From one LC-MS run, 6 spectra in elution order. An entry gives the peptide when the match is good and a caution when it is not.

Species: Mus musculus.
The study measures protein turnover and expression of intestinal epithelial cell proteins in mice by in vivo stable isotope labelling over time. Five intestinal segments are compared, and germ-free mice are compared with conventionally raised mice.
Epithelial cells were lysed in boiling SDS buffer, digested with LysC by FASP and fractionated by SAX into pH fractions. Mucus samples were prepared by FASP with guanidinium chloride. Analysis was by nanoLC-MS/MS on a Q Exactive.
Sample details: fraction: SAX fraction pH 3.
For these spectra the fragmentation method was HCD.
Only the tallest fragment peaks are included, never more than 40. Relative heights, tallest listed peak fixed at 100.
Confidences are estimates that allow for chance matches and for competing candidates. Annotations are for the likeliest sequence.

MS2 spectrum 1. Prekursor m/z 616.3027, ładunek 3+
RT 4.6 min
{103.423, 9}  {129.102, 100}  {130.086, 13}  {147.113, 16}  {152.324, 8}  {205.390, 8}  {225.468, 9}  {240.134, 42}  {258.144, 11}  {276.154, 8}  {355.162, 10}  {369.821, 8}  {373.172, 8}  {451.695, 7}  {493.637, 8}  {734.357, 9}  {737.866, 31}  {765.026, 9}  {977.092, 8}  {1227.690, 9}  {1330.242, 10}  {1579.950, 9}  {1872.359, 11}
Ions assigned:
| m/z | ion |
|---|---|
| 129.102 | y1-H2O+ |
| 240.134 | b2-H2O+ |
| 737.866 | y14++ |
| 147.113 | y1+ |
| 130.086 | y1-NH3+ |
| 258.144 | b2+ |
| 355.162 | b3-H2O+ |
| 373.172 | b3+ |
| 276.154 | y5-NH3++ |
Peptide: KEDSSSGLM[+15.9949]NTLLNGHK - 0.60; anything else - 0.40

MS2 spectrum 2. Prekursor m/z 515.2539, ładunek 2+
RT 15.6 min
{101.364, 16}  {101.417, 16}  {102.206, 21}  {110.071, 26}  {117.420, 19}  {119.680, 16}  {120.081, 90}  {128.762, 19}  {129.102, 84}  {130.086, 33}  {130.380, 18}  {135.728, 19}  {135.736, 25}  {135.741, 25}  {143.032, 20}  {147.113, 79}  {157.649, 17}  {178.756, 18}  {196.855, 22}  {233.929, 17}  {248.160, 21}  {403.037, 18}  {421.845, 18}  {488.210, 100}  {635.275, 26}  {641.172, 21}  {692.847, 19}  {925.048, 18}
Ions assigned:
| m/z | ion |
|---|---|
| 488.210 | b4+ |
| 120.081 | imm(F) |
| 129.102 | y1-H2O+ |
| 147.113 | y1+ |
| 130.086 | y1-NH3+ |
| 635.275 | b5+ |
| 248.160 | y2+ |
Peptide: RESDFFTK - 0.85; anything else - 0.15
PTMs: none | Protein's organism: Mus musculus

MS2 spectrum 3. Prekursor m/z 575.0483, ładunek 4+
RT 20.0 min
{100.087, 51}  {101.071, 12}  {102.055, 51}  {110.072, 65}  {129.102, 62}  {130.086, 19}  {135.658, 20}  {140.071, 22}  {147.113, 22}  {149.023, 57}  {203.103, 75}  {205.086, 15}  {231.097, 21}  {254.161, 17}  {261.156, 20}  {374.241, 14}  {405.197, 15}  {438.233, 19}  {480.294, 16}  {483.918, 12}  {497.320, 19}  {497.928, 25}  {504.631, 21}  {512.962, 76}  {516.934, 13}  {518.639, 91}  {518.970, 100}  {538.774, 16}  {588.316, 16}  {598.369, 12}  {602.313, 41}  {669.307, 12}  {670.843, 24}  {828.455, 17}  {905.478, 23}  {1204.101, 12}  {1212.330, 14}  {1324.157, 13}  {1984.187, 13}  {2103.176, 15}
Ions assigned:
| m/z | ion |
|---|---|
| 110.072 | imm(H) |
| 129.102 | y1-H2O+ |
| 102.055 | imm(E) |
| 602.313 | b9++ |
| 670.843 | b10++ |
| 147.113 | y1+ |
| 130.086 | y1-NH3+ |
| 497.320 | y4+ |
| 828.455 | y7+ |
| 480.294 | y4-NH3+ |
| 538.774 | y9-H2O++ |
| 101.071 | a1+ |
| 598.369 | y5+ |
Peptide: QRTHVMRFFHETETPRPK - 0.90
PTMs: none | Protein's organism: Mus musculus

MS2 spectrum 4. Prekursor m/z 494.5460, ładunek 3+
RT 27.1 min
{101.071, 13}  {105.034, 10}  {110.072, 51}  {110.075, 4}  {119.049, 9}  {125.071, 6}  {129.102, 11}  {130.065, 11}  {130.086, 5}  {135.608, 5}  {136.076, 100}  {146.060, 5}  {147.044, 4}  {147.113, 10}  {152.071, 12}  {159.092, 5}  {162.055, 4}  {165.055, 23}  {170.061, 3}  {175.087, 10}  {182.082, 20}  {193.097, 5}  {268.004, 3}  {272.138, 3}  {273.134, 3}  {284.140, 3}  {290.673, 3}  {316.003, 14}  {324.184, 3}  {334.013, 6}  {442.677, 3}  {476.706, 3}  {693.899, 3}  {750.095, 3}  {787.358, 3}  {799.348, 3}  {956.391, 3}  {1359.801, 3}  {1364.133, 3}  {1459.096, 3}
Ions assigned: none
Peptide: none found

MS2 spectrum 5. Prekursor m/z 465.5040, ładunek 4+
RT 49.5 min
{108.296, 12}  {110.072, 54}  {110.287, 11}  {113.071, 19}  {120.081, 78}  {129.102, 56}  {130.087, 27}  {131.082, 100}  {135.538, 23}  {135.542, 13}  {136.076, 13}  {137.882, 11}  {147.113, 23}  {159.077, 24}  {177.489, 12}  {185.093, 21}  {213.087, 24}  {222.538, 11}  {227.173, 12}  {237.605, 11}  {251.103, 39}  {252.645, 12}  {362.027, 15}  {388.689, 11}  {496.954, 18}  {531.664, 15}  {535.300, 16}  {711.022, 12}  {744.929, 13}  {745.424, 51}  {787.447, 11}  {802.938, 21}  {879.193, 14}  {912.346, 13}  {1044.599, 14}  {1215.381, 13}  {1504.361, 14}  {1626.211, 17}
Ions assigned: none
Peptide: no peptide assigned

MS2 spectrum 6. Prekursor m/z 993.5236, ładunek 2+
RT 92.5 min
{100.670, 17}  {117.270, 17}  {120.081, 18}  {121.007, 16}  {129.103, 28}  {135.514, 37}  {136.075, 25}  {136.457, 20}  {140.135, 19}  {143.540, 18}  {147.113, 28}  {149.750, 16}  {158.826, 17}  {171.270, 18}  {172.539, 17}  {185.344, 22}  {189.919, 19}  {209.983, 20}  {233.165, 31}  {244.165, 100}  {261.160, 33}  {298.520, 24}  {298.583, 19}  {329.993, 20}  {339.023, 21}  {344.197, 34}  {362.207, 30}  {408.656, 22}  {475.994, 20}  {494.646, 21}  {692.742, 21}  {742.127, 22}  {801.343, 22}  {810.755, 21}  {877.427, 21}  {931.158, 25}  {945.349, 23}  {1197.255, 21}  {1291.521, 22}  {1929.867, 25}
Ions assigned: none
Peptide: unidentified